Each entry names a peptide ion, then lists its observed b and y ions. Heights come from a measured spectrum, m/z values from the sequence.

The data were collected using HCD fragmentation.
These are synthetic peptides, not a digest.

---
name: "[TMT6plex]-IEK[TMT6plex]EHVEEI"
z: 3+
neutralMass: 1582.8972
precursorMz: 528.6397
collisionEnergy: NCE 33
mz_array: [132.102, 261.145, 343.254, 390.187, 415.281, 472.297, 479.802, 548.332, 597.866, 662.387, 726.909]
intensity_array: [9, 3, 1, 2, 3, 1, 34, 100, 29, 26, 11]
annotation: ["y1", "y2", "b1", "y3", "b3²⁺", "b2", "b4²⁺", "b5²⁺", "b6²⁺", "b7²⁺", "b8²⁺"]

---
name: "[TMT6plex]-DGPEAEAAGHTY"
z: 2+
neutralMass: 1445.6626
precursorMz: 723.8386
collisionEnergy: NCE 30
mz_array: [182.081, 283.129, 345.197, 402.219, 420.188, 477.209, 499.271, 548.246, 582.778, 628.314, 633.302, 699.351, 748.326, 819.363, 828.394, 899.431, 970.468, 1027.489, 1045.458, 1102.480, 1164.548]
intensity_array: [3, 15, 25, 4, 25, 15, 1, 10, 85, 18, 100, 17, 2, 2, 30, 26, 35, 79, 1, 3, 3]
annotation: ["y1", "y2", "b1", "b2", "y3", "y4", "b3", "y5", "b10²⁺", "b4", "b11²⁺", "b5", "y7", "y8", "b6", "b7", "b8", "b9", "y10", "y11", "b10"]

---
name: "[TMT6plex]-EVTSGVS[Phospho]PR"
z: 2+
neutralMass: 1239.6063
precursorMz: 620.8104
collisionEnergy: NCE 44
mz_array: [175.119, 272.172, 359.213, 458.281, 559.329, 646.361, 703.382, 802.451]
intensity_array: [79, 100, 58, 32, 22, 19, 51, 7]
annotation: ["y1", "y2", "b1", "b2", "b3", "b4", "b5", "b6"]

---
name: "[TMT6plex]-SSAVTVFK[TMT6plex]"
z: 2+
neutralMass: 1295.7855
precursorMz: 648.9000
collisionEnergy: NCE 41
mz_array: [317.202, 376.276, 404.234, 475.271, 523.344, 574.340, 622.413, 675.387, 723.460, 774.456, 822.529, 893.566, 921.524, 980.598]
intensity_array: [35, 53, 48, 100, 71, 77, 27, 90, 45, 32, 15, 12, 12, 10]
annotation: ["b1", "y1", "b2", "b3", "y2", "b4", "y3", "b5", "y4", "b6", "y5", "y6", "b7", "y7"]

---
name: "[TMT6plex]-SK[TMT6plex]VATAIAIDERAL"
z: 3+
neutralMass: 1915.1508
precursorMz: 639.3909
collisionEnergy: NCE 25
mz_array: [359.240, 387.268, 422.786, 473.310, 488.283, 508.829, 565.371, 600.889, 603.310, 657.431, 714.945, 779.466, 787.431, 800.485, 900.515, 971.552, 1143.637]
intensity_array: [4, 6, 8, 7, 60, 14, 19, 19, 2, 9, 100, 4, 7, 1, 3, 2, 2]
annotation: ["y3", "b3²⁺", "b4²⁺", "b5²⁺", "y4", "b6²⁺", "b7²⁺", "b8²⁺", "y5", "b9²⁺", "b10²⁺", "b11²⁺", "y7", "y13²⁺", "y8", "y9", "y11"]

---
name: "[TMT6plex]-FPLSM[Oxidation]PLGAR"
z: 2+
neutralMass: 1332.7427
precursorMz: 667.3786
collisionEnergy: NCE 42
mz_array: [175.119, 246.156, 303.178, 377.239, 416.262, 474.291, 479.263, 513.314, 587.375, 660.350, 674.407, 821.443, 957.519]
intensity_array: [50, 4, 8, 100, 2, 10, 5, 29, 14, 2, 25, 4, 2]
annotation: ["y1", "y2", "y3", "b1", "y4", "b2", "y9²⁺", "y5", "b3", "y6", "b4", "b5", "y9"]

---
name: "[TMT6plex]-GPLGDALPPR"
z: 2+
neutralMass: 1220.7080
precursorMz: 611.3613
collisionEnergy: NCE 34
mz_array: [175.119, 272.172, 287.192, 369.224, 468.269, 482.309, 497.328, 553.346, 554.350, 668.373, 669.377, 725.394, 740.414, 838.478, 853.498, 935.531, 950.551, 1047.604]
intensity_array: [18, 6, 23, 36, 3, 5, 6, 100, 28, 6, 90, 7, 34, 12, 55, 14, 2, 3]
annotation: ["y1", "y2", "b1", "y3", "y9²⁺", "y4", "b3", "y5", "b4", "y6", "b5", "y7", "b6", "y8", "b7", "y9", "b8", "b9"]

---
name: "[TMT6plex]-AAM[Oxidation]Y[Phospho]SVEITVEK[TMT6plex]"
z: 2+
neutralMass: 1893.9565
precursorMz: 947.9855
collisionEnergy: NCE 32
mz_array: [301.207, 372.244, 376.276, 505.318, 519.280, 604.387, 705.434, 818.518, 849.342, 1046.630, 1077.453, 1133.661, 1190.537, 1291.584, 1376.691, 1519.695, 1523.727, 1594.764]
intensity_array: [64, 65, 100, 61, 9, 32, 55, 32, 8, 11, 18, 15, 12, 5, 12, 7, 5, 10]
annotation: ["b1", "b2", "y1", "y2", "b3", "y3", "y4", "y5", "b5", "y7", "b7", "y8", "b8", "b9", "y9", "b11", "y10", "y11"]

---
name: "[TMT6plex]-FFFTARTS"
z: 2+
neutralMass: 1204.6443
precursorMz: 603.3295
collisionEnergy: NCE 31
mz_array: [106.050, 207.098, 377.239, 434.236, 500.284, 524.307, 535.283, 550.808, 671.375, 682.352, 772.423, 829.420, 843.460]
intensity_array: [4, 20, 52, 9, 99, 41, 12, 37, 61, 33, 73, 100, 49]
annotation: ["y1", "y2", "b1", "y4", "b6²⁺", "b2", "y5", "b7²⁺", "b3", "y6", "b4", "y7", "b5"]

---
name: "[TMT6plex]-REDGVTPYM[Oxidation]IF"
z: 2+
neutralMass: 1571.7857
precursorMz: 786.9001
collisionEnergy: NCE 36
mz_array: [166.086, 279.170, 386.271, 393.719, 426.206, 444.243, 492.769, 515.314, 574.301, 630.341, 647.819, 686.322, 687.362, 704.361, 786.431, 887.478, 984.531, 1147.594, 1294.630]
intensity_array: [6, 8, 9, 5, 3, 24, 19, 4, 100, 59, 51, 5, 9, 3, 27, 35, 2, 29, 6]
annotation: ["y1", "y2", "b1", "b5²⁺", "y3", "b6²⁺", "b7²⁺", "b2", "b8²⁺", "b3", "b9²⁺", "y5", "b4", "b10²⁺", "b5", "b6", "b7", "b8", "b9"]

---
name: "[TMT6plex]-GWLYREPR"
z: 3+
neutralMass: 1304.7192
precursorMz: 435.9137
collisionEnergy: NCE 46
mz_array: [175.119, 272.172, 287.192, 401.214, 417.235, 453.263, 473.271, 586.355, 720.379, 749.418]
intensity_array: [71, 100, 65, 5, 2, 3, 53, 15, 2, 4]
annotation: ["y1", "y2", "b1", "y3", "y6²⁺", "b5²⁺", "b2", "b3", "y5", "b4"]

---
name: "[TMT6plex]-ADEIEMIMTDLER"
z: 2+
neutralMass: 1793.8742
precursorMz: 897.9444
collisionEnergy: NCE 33
mz_array: [175.119, 301.207, 304.162, 416.234, 417.246, 532.273, 545.277, 633.320, 658.361, 764.361, 787.404, 877.445, 918.444, 1008.485, 1031.528, 1137.528, 1162.569, 1250.612, 1378.643, 1379.655, 1491.727, 1494.682]
intensity_array: [66, 21, 4, 68, 100, 5, 40, 6, 30, 14, 57, 12, 71, 23, 50, 21, 14, 17, 41, 43, 5, 17]
annotation: ["y1", "b1", "y2", "b2", "y3", "y4", "b3", "y5", "b4", "y6", "b5", "y7", "b6", "y8", "b7", "y9", "b8", "y10", "b10", "y11", "b11", "y12"]

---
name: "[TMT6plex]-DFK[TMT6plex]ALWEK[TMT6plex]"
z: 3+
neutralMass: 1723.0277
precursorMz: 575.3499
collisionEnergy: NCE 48
mz_array: [345.197, 346.202, 376.276, 425.265, 460.784, 492.266, 505.318, 517.326, 610.366, 616.892, 674.887, 690.426, 691.398, 804.482, 849.523, 875.519, 920.561, 1033.645]
intensity_array: [100, 13, 68, 32, 44, 29, 51, 20, 6, 3, 2, 9, 51, 19, 15, 22, 7, 4]
annotation: ["b1", "y3²⁺", "y1", "b3²⁺", "b4²⁺", "b2", "y2", "b5²⁺", "b6²⁺", "y6²⁺", "b7²⁺", "y7²⁺", "y3", "y4", "b3", "y5", "b4", "b5"]

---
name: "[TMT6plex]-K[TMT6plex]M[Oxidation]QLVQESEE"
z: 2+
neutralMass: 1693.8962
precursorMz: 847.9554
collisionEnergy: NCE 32
mz_array: [148.060, 277.103, 364.135, 493.178, 537.841, 587.428, 601.870, 621.236, 666.391, 709.908, 720.305, 774.429, 862.522, 975.606, 1074.675, 1202.733, 1331.776]
intensity_array: [9, 6, 8, 5, 73, 22, 84, 12, 100, 51, 3, 45, 6, 16, 19, 5, 3]
annotation: ["y1", "y2", "y3", "y4", "b5²⁺", "b1", "b6²⁺", "y5", "b7²⁺", "b8²⁺", "y6", "b9²⁺", "b3", "b4", "b5", "b6", "b7"]